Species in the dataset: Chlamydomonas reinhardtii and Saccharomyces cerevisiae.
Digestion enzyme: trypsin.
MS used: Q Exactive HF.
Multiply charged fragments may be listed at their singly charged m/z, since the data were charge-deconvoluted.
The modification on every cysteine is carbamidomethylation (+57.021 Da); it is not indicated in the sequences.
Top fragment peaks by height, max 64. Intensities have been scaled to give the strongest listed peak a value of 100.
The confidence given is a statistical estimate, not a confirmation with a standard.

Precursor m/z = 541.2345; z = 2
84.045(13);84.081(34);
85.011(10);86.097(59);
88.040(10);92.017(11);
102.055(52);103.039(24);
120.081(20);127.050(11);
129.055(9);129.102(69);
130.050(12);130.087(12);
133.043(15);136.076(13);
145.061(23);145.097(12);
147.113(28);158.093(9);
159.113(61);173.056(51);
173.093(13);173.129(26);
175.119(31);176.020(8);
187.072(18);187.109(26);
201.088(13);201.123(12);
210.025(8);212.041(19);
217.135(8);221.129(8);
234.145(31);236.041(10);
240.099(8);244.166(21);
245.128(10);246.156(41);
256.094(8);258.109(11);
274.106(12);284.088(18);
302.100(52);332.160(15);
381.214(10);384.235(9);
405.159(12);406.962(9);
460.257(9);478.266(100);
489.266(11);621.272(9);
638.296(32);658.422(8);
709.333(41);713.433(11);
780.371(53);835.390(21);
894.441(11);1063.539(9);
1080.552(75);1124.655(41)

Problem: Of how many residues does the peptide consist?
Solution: 10 amino acid residues.

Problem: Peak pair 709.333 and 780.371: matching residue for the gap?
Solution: The interval measures 71.038 and matches alanine (A), residue mass 71.037.

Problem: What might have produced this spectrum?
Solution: DGEAACPFSK [very high]

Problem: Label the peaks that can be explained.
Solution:
  84.045 immonium E-H2O
  84.081 immonium K-NH3
  88.040 a1
  102.055 immonium E
  120.081 immonium F
  129.102 y1-H2O
  130.087 y1-NH3
  133.043 immonium C(cam)
  145.061 a2
  147.113 y1
  173.056 b2
  234.145 y2
  240.099 internal-GEA-H2O
  258.109 internal-GEA
  274.106 a3
  284.088 b3-H2O
  302.100 b3
  332.160 internal-PFS
  381.214 y3
  405.159 internal-CPF
  460.257 y4-H2O
  478.266 y4
  621.272 y5-NH3
  638.296 y5
  709.333 y6
  780.371 y7

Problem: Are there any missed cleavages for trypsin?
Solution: It has none.